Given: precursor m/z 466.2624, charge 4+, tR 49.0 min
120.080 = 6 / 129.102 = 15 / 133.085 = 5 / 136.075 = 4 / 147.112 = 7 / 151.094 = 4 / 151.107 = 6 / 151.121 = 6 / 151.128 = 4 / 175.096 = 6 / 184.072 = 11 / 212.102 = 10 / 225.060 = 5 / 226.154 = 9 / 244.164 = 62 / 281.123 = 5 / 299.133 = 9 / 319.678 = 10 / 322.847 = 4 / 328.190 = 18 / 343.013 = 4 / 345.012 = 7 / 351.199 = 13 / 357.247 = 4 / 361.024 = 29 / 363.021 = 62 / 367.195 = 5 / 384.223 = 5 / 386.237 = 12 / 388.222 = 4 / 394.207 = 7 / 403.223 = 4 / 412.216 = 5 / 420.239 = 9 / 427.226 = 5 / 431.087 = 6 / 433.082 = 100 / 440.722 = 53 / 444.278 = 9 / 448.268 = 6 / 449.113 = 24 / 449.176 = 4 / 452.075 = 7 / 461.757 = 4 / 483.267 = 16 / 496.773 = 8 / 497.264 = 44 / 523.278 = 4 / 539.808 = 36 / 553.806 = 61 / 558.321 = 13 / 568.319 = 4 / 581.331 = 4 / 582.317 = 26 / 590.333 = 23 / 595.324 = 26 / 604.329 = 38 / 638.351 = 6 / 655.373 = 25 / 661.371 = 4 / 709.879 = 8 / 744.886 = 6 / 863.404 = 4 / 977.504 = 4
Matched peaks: 120.080 is Imm-F, 129.102 is y1-H2O+, 136.075 is Imm-Y, 147.112 is y1+, 212.102 is internal PN, 226.154 is y2-H2O+, 244.164 is y2+, 281.123 is internal PNS-H2O, 299.133 is internal PNS, 319.678 is y6-NH3++, 328.190 is y6++, 357.247 is y3+, 367.195 is b5-H2O++, 403.223 is b9+++, 412.216 is internal PNSI, 440.722 is b6++, 444.278 is y4+, 461.757 is p-H2O++++, 497.264 is b7++, 553.806 is b8++, 558.321 is y5+, 595.324 is b9-H2O++, 604.329 is b9++, 638.351 is y6-NH3+, 655.373 is y6+, 709.879 is b11++, 744.886 is b12-NH3++, 863.404 is b6-NH3+
Best candidate: FRQRYEILTPNSIPK
Confidence: confident, 99%
Mods: none
Formula: C85H136N24O23
Calculated mass: 1861.0210 Da
Matched intensity: 49%
Bonds covered: 9 of 14
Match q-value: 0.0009
Protein match: Myosin-9 (MYH9, P35579)
Location: 717-731
Taxon: Homo sapiens
Precursor neutral mass: 1861.020 Da

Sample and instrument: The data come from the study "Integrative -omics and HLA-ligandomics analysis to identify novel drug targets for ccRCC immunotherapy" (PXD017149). The analysed material came from Homo sapiens. Experimental condition: material: tumor tissue; clinical group: clear cell renal cell carcinoma; extract: HLA class II peptides (Tü39 and L243 immunoprecipitation). Take into account that no protease digestion was applied to these peptides. Tandem mass spectra were obtained on LTQ Orbitrap by means of HCD fragmentation.